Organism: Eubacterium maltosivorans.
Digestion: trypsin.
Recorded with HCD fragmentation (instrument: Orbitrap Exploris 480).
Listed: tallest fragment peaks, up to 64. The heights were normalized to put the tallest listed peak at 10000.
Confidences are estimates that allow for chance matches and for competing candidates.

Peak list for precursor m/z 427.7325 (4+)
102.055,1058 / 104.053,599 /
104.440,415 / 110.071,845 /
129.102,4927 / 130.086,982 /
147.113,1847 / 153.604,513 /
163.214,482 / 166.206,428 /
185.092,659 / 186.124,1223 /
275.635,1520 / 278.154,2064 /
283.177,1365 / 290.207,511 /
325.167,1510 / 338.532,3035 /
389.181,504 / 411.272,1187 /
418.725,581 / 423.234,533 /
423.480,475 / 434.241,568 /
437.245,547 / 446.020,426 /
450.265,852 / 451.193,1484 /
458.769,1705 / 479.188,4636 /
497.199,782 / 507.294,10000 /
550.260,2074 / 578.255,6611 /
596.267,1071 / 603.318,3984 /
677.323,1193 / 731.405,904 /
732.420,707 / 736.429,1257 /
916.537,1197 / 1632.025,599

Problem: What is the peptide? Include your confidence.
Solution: {"ETEHVVPGKKPVEMK": "firm"}

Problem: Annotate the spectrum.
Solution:
ion	m/z
a(1)	102.055
imm(M)	104.053
imm(H)	110.071
y(1)-H2O	129.102
y(1)-NH3	130.086
y(1)	147.113
GK internal	186.124
y(2)	278.154
PGK internal	283.177
y(9)+++	338.532
y(3)-H2O	389.181
PGKK internal	411.272
p-H2O++++	423.234
p-NH3++++	423.480
y(12)+++	450.265
y(8)++	458.769
b(4)-H2O	479.188
b(4)	497.199
y(9)++	507.294
b(5)-H2O	578.255
b(5)	596.267
y(5)	603.318
b(6)-H2O	677.323
y(6)	731.405
y(8)	916.537

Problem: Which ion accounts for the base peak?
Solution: m/z 507.294, ion y(9)++, the last 9 residues (PGKKPVEMK), charge 2+.